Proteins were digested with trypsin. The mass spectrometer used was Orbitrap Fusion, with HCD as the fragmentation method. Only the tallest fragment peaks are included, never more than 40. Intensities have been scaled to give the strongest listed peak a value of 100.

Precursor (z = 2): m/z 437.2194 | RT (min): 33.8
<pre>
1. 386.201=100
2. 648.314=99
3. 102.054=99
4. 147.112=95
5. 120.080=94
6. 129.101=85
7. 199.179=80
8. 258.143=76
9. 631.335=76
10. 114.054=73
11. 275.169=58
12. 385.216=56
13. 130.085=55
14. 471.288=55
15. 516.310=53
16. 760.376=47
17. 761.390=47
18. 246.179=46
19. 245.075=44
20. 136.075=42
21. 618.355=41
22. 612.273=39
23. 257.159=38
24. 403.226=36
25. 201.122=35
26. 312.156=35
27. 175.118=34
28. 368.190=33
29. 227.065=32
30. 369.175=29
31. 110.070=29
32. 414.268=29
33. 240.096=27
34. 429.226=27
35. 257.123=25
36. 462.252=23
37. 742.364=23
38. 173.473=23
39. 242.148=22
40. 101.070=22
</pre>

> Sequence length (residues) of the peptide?
7 residues in total.

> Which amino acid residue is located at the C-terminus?
The residue is lysine (K).

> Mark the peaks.
y_1 147.112, y_2 275.169, y_3 403.226, y_4 516.310, y_5 631.335, y_6 760.376, b_1 114.054, y_1-H2O 129.101, y_1-NH3 130.085, y_2-H2O 257.159, y_2-NH3 258.143, y_3-H2O 385.216, y_3-NH3 386.201, y_6-H2O 742.364, imm Q 101.070, imm E 102.054

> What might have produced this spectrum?
[Acetyl]-AEDIQQK
Confidence: 99%

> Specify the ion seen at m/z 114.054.
The peak at m/z 114.054 is b_1: the first residue (A), charge 1+.